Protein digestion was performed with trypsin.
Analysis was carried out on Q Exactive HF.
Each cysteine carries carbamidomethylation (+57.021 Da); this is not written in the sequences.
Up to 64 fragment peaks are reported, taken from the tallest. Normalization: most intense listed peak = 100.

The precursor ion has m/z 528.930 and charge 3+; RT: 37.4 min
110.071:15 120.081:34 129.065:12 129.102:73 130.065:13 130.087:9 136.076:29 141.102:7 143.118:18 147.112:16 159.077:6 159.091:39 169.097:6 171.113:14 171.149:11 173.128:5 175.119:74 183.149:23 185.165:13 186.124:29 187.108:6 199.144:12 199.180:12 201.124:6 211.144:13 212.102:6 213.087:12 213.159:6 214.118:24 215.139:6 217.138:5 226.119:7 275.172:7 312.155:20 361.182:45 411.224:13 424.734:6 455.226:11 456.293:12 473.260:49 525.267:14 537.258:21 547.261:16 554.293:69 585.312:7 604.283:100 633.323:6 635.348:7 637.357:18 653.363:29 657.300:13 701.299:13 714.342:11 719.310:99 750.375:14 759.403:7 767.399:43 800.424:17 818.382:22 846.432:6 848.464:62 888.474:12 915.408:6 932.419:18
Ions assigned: y1 +R at 175.119, y3 +AD at 361.182, y4 +W at 547.261, y5 +G at 604.283, y6 +D at 719.310, y7 +V at 818.382, y8 +N at 932.419, b4 at 455.226, b5 +V at 554.293, b6 +V at 653.363, b7 +N at 767.399, y6-H2O at 701.299, b2-NH3 at 226.119, b6-H2O at 635.348, b7-NH3 at 750.375, b8-H2O at 848.464, b8-H2O^2 at 424.734, internal VV-CO at 171.149, internal VN-CO at 186.124, internal VV at 199.144, internal NP at 212.102, internal PD at 213.087, internal VN at 214.118, internal PDV at 312.155, internal PDVV at 411.224, internal PDVVN at 525.267, imm. W at 159.091
Possible peptides:
- KNPDVVNVDGWADR - 99%
Modified residues: none
Calculated monoisotopic mass: 1583.7692 Da
Explained intensity: 60%
Cleavages seen: 9 of 13
Precursor neutral mass: 1583.768 Da
Stretches of unproven order: K1-D4, A12-D13